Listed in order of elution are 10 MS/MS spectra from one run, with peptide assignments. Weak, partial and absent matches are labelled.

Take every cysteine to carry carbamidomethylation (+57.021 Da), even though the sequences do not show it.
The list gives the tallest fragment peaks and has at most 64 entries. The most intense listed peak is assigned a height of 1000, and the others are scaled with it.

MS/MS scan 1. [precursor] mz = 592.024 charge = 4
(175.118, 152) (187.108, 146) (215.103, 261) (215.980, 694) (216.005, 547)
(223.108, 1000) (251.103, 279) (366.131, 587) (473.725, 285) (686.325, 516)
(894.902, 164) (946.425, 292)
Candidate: SYDVLPPAM(ox)AKDDPYSAHTDR, probable, 90%
Bond coverage: 5 of 20
Protein match: 2,3-bisphosphoglycerate-dependent phosphoglycerate mutase (gpmA, P59161)
Position in protein: 116-136
Measured neutral mass: 2364.067 Da
Annotation:
(175.118, 152)[y1] (187.108, 146)[int. DV-CO] (215.103, 261)[int. DV] (215.980, 694)[?] (216.005, 547)[?]
(223.108, 1000)[a2] (251.103, 279)[b2] (366.131, 587)[b3] (473.725, 285)[y8++] (686.325, 516)[y6]
(894.902, 164)[?] (946.425, 292)[y8]

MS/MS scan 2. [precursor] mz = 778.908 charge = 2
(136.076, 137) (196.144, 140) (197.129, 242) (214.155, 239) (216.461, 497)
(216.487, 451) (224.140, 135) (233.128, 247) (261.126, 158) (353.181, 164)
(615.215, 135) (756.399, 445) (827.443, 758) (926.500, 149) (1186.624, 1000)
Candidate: QIEPYVAGVQPAER, probable, 90%
Bond coverage: 4 of 13
Protein match: Histidinol-phosphate aminotransferase (hisC, Q8DTQ4)
Position in protein: 7-20
Measured neutral mass: 1555.801 Da
Annotation:
(136.076, 137)[imm Y] (196.144, 140)[?] (197.129, 242)[?] (214.155, 239)[a2] (216.461, 497)[?]
(216.487, 451)[?] (224.140, 135)[b2-H2O] (233.128, 247)[int. PY-CO] (261.126, 158)[int. PY] (353.181, 164)[b3-H2O]
(615.215, 135)[?] (756.399, 445)[y7] (827.443, 758)[y8] (926.500, 149)[y9] (1186.624, 1000)[y11]

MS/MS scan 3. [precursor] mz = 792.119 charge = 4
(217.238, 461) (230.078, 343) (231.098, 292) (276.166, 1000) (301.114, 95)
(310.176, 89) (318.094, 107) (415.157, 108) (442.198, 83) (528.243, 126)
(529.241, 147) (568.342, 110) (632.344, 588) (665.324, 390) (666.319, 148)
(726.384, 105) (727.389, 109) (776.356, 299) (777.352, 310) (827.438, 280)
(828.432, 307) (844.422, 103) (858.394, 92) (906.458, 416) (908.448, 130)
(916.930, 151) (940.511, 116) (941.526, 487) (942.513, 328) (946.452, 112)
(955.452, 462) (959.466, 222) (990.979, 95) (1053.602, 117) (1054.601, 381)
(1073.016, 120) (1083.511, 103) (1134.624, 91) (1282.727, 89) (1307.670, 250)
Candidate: TEPATAAENNDAAPTNSFFEKDGKWYYK, possible, 55%
Measured neutral mass: 3164.447 Da
Annotation:
(217.238, 461)[?] (230.078, 343)[?] (231.098, 292)[b2] (276.166, 1000)[?] (301.114, 95)[?]
(310.176, 89)[y2] (318.094, 107)[?] (415.157, 108)[?] (442.198, 83)[?] (528.243, 126)[?]
(529.241, 147)[?] (568.342, 110)[?] (632.344, 588)[?] (665.324, 390)[?] (666.319, 148)[?]
(726.384, 105)[?] (727.389, 109)[?] (776.356, 299)[?] (777.352, 310)[?] (827.438, 280)[?]
(828.432, 307)[?] (844.422, 103)[y6] (858.394, 92)[?] (906.458, 416)[?] (908.448, 130)[?]
(916.930, 151)[?] (940.511, 116)[?] (941.526, 487)[?] (942.513, 328)[?] (946.452, 112)[y15-H2O++]
(955.452, 462)[y15++] (959.466, 222)[y7] (990.979, 95)[y16++] (1053.602, 117)[?] (1054.601, 381)[?]
(1073.016, 120)[?] (1083.511, 103)[?] (1134.624, 91)[?] (1282.727, 89)[?] (1307.670, 250)[?]

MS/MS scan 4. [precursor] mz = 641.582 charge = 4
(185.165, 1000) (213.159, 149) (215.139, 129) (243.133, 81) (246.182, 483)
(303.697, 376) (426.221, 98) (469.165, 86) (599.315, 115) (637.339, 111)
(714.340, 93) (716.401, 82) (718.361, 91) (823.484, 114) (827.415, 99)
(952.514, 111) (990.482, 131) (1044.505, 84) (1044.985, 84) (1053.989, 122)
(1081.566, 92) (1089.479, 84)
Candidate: VIEQEIRDKVTDFYLDHTDVK, probable, 90%
Bond coverage: 6 of 20
Protein match: ATP-dependent Clp protease ATP-binding subunit (IGS65_003420, A0AAX1K4C1)
Position in protein: 665-685
Measured neutral mass: 2562.299 Da
Annotation:
(185.165, 1000)[a2] (213.159, 149)[b2] (215.139, 129)[int. IE-CO] (243.133, 81)[int. IE] (246.182, 483)[y2]
(303.697, 376)[?] (426.221, 98)[?] (469.165, 86)[int. DHTD] (599.315, 115)[b5] (637.339, 111)[?]
(714.340, 93)[y6] (716.401, 82)[?] (718.361, 91)[?] (823.484, 114)[?] (827.415, 99)[y7]
(952.514, 111)[?] (990.482, 131)[y8] (1044.505, 84)[?] (1044.985, 84)[?] (1053.989, 122)[?]
(1081.566, 92)[?] (1089.479, 84)[?]

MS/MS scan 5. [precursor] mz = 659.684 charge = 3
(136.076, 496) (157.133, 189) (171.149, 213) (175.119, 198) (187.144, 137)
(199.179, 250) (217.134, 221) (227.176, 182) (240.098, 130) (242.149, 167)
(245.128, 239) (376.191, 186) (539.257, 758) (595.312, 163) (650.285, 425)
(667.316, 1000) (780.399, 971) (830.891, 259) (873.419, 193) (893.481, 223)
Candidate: VVQNATLTEQLLQYSNR, probable, 90%
Bond coverage: 6 of 16
Protein match: Septation ring formation regulator EzrA (ezrA, Q8DTQ3)
Position in protein: 498-514
Measured neutral mass: 1976.030 Da
Annotation:
(136.076, 496)[imm Y] (157.133, 189)[?] (171.149, 213)[a2] (175.119, 198)[y1] (187.144, 137)[?]
(199.179, 250)[int. LL-CO] (217.134, 221)[?] (227.176, 182)[int. LL] (240.098, 130)[?] (242.149, 167)[int. QL]
(245.128, 239)[?] (376.191, 186)[y3] (539.257, 758)[y4] (595.312, 163)[?] (650.285, 425)[y5-NH3]
(667.316, 1000)[y5] (780.399, 971)[y6] (830.891, 259)[?] (873.419, 193)[?] (893.481, 223)[y7]

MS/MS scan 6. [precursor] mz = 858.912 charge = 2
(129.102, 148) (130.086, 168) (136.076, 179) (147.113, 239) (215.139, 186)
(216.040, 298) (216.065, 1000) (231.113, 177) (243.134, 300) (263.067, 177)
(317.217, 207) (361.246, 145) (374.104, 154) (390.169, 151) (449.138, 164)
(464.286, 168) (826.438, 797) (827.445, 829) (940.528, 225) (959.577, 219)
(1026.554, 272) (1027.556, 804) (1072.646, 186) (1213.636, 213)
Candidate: IEM(ox)DGESIGSFAFAVK, probable, 90%
Bond coverage: 7 of 15
Protein match: ABC transporter substrate-binding protein/permease (IGS65_004085, A0AAX1K5A2)
Position in protein: 198-213
Measured neutral mass: 1715.809 Da
Annotation:
(129.102, 148)[y1-H2O] (130.086, 168)[y1-NH3] (136.076, 179)[?] (147.113, 239)[y1] (215.139, 186)[a2]
(216.040, 298)[?] (216.065, 1000)[?] (231.113, 177)[?] (243.134, 300)[b2] (263.067, 177)[?]
(317.217, 207)[y3] (361.246, 145)[?] (374.104, 154)[?] (390.169, 151)[b3] (449.138, 164)[?]
(464.286, 168)[y4] (826.438, 797)[y8] (827.445, 829)[y8 isotope] (940.528, 225)[?] (959.577, 219)[?]
(1026.554, 272)[y10] (1027.556, 804)[?] (1072.646, 186)[?] (1213.636, 213)[?]

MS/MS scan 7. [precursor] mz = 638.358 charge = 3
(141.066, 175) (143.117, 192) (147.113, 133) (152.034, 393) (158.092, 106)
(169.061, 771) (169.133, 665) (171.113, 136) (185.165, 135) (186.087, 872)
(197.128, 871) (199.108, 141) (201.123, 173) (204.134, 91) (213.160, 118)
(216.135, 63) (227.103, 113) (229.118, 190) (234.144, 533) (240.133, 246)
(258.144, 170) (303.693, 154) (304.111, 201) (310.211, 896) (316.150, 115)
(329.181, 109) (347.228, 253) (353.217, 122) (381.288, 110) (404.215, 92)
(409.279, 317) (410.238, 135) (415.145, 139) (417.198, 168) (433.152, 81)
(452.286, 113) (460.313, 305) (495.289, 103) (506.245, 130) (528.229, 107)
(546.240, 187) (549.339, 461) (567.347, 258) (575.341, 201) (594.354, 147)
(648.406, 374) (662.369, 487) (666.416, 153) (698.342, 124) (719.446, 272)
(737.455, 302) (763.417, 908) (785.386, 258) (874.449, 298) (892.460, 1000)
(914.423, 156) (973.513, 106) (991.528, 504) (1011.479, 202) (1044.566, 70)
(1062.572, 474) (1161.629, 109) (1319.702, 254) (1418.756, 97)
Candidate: GQPVLVGTVAVETSDLISK, confident, 99%
Bond coverage: 14 of 18
Protein match: Protein translocase subunit SecA (secA, Q8DSF0)
Position in protein: 430-448
Measured neutral mass: 1912.052 Da
Annotation:
(141.066, 175)[?] (143.117, 192)[int. VA-CO] (147.113, 133)[y1] (152.034, 393)[?] (158.092, 106)[a2]
(169.061, 771)[b2-NH3] (169.133, 665)[int. PV-CO] (171.113, 136)[int. VA] (185.165, 135)[int. VL-CO] (186.087, 872)[b2]
(197.128, 871)[int. PV] (199.108, 141)[?] (201.123, 173)[int. TV] (204.134, 91)[?] (213.160, 118)[int. VL]
(216.135, 63)[y2-H2O] (227.103, 113)[?] (229.118, 190)[int. VE] (234.144, 533)[y2] (240.133, 246)[int. VGT-H2O]
(258.144, 170)[int. VGT] (303.693, 154)[?] (304.111, 201)[int. TSD] (310.211, 896)[int. PVL] (316.150, 115)[int. SDL]
(329.181, 109)[int. GTVA] (347.228, 253)[y3] (353.217, 122)[?] (381.288, 110)[?] (404.215, 92)[?]
(409.279, 317)[int. PVLV] (410.238, 135)[?] (415.145, 139)[?] (417.198, 168)[int. VETS] (433.152, 81)[int. ETSD]
(452.286, 113)[?] (460.313, 305)[y4] (495.289, 103)[b5] (506.245, 130)[?] (528.229, 107)[?]
(546.240, 187)[?] (549.339, 461)[?] (567.347, 258)[int. PVLVGT] (575.341, 201)[y5] (594.354, 147)[b6]
(648.406, 374)[?] (662.369, 487)[y6] (666.416, 153)[?] (698.342, 124)[?] (719.446, 272)[?]
(737.455, 302)[?] (763.417, 908)[y7] (785.386, 258)[?] (874.449, 298)[y8-H2O] (892.460, 1000)[y8]
(914.423, 156)[?] (973.513, 106)[y9-H2O] (991.528, 504)[y9] (1011.479, 202)[?] (1044.566, 70)[y10-H2O]
(1062.572, 474)[y10] (1161.629, 109)[y11] (1319.702, 254)[y13] (1418.756, 97)[y14]

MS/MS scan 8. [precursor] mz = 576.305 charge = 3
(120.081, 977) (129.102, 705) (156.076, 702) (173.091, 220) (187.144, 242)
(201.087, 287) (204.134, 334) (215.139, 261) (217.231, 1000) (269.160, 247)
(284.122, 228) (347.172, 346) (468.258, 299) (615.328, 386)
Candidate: AETILEVENIFAQIH, probable, 90%
Bond coverage: 5 of 14
Protein match: tRNA-dihydrouridine synthase (SMU_187c, Q8DW83)
Position in protein: 311-325
Measured neutral mass: 1725.893 Da
Annotation:
(120.081, 977)[imm F] (129.102, 705)[?] (156.076, 702)[y1] (173.091, 220)[a2] (187.144, 242)[int. TI-CO]
(201.087, 287)[b2] (204.134, 334)[?] (215.139, 261)[int. TI] (217.231, 1000)[?] (269.160, 247)[y2]
(284.122, 228)[b3-H2O] (347.172, 346)[int. FAQ] (468.258, 299)[y4] (615.328, 386)[y5]

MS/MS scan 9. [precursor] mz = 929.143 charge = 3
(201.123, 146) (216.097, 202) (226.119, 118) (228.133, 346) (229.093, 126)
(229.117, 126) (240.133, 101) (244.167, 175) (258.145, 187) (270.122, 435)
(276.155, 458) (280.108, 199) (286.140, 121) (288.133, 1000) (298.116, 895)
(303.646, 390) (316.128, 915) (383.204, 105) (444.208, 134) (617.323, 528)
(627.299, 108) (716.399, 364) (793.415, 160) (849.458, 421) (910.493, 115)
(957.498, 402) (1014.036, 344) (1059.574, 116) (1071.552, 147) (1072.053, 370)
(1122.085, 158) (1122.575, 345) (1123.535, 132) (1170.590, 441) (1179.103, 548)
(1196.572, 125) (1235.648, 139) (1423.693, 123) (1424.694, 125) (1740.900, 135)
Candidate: EWINTDLTDLGQIRDWLVNNIEK, probable, 90%
Bond coverage: 10 of 22
Protein match: protein-serine/threonine phosphatase (IGS65_005505, A0AAX1K4X2)
Position in protein: 58-80
Measured neutral mass: 2784.407 Da
Annotation:
(201.123, 146)[int. DL-CO] (216.097, 202)[int. NT] (226.119, 118)[?] (228.133, 346)[int. IN] (229.093, 126)[int. NN]
(229.117, 126)[int. DL] (240.133, 101)[?] (244.167, 175)[?] (258.145, 187)[y2-H2O] (270.122, 435)[?]
(276.155, 458)[y2] (280.108, 199)[?] (286.140, 121)[int. DLG] (288.133, 1000)[a2] (298.116, 895)[b2-H2O]
(303.646, 390)[?] (316.128, 915)[b2] (383.204, 105)[?] (444.208, 134)[int. INTD] (617.323, 528)[y5]
(627.299, 108)[?] (716.399, 364)[y6] (793.415, 160)[?] (849.458, 421)[y14++] (910.493, 115)[?]
(957.498, 402)[y16++] (1014.036, 344)[y17++] (1059.574, 116)[?] (1071.552, 147)[y18++] (1072.053, 370)[y18++ isotope]
(1122.085, 158)[y19++] (1122.575, 345)[?] (1123.535, 132)[?] (1170.590, 441)[y20-NH3++] (1179.103, 548)[y20++]
(1196.572, 125)[?] (1235.648, 139)[y21++] (1423.693, 123)[?] (1424.694, 125)[?] (1740.900, 135)[?]

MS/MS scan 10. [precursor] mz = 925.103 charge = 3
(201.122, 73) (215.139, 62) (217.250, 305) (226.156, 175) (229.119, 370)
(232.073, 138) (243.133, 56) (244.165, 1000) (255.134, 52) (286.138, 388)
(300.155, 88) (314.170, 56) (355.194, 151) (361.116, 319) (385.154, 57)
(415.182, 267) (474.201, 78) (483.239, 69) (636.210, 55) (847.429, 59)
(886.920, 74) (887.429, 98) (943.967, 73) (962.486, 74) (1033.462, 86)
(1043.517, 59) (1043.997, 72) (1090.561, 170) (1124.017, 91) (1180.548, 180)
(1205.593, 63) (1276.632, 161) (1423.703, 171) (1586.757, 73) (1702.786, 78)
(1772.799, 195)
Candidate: GEVELCAEIADYFADKAEEFLEPK, probable, 90%
Bond coverage: 11 of 23
Protein match: NAD-dependent succinate-semialdehyde dehydrogenase (IGS65_007430, A0AAX1K196)
Position in protein: 83-106
Measured neutral mass: 2772.287 Da
Annotation:
(201.122, 73)[int. EV-CO] (215.139, 62)[int. EL-CO] (217.250, 305)[?] (226.156, 175)[y2-H2O] (229.119, 370)[int. EV]
(232.073, 138)[int. CA] (243.133, 56)[int. EL] (244.165, 1000)[y2] (255.134, 52)[?] (286.138, 388)[b3]
(300.155, 88)[int. IAD] (314.170, 56)[int. AEI] (355.194, 151)[y3-H2O] (361.116, 319)[int. CAE] (385.154, 57)[?]
(415.182, 267)[b4] (474.201, 78)[int. ELCA] (483.239, 69)[?] (636.210, 55)[?] (847.429, 59)[?]
(886.920, 74)[y15++] (887.429, 98)[y15++ isotope] (943.967, 73)[?] (962.486, 74)[y8] (1033.462, 86)[?]
(1043.517, 59)[y18++] (1043.997, 72)[?] (1090.561, 170)[y9] (1124.017, 91)[?] (1180.548, 180)[?]
(1205.593, 63)[y10] (1276.632, 161)[y11] (1423.703, 171)[y12] (1586.757, 73)[y13] (1702.786, 78)[?]
(1772.799, 195)[?]

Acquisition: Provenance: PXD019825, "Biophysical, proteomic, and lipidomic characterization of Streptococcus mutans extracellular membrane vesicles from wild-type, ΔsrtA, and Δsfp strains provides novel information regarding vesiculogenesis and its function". Taxon: Streptococcus mutans serotype C. The proteins had been digested by trypsin. Spectra from Q Exactive HF.